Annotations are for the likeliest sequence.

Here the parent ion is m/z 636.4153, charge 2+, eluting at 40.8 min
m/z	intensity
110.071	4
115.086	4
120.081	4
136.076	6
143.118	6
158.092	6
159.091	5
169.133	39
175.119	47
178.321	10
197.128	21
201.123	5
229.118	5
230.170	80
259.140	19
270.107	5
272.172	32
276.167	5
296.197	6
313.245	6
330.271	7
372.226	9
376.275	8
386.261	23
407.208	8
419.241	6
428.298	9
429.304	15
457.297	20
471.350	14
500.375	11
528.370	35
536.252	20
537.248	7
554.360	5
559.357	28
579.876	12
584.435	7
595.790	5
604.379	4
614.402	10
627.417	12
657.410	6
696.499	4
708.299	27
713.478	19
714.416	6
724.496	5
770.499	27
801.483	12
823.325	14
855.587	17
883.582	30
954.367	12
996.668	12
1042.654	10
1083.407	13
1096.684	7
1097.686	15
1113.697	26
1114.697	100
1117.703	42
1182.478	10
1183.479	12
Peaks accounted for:
whole tag	230.170
y1+	175.119
b6+	883.582
y5+	559.357
b5+	770.499
y2-NH3+	259.140
b4+	713.478
a6+	855.587
b2+	471.350
y8++	579.876
b7+	996.668
y7+	801.483
precursor-H2O++	627.417
y3-NH3+	372.226
b3+	584.435
y1-NH3+	158.092
K[+229.1629]LEG internal	657.410
y2+	276.167
Candidate peptides:
1) IK[+229.1629]LEGIITR - very high, 99%
Modified residues: a TMT 6/10/11-plex tag on K2
Chemical formula: C55[13C]4H107N14[15N]O15
Theoretical neutral mass: 1270.8176 Da
Precursor mass error: -1.2 ppm
Source protein: Structural maintenance of chromosomes protein 3 (SMC3, Q9UQE7)
Protein's organism: Homo sapiens
Measured neutral mass: 1270.816 Da
Order not shown by the fragments: none

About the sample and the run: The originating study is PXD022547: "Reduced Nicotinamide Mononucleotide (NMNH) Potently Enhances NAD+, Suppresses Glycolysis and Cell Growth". The sample was sourced from Homo sapiens. For digestion, trypsin was used. Mass spectrometer Orbitrap Fusion Lumos, fragmentation HCD.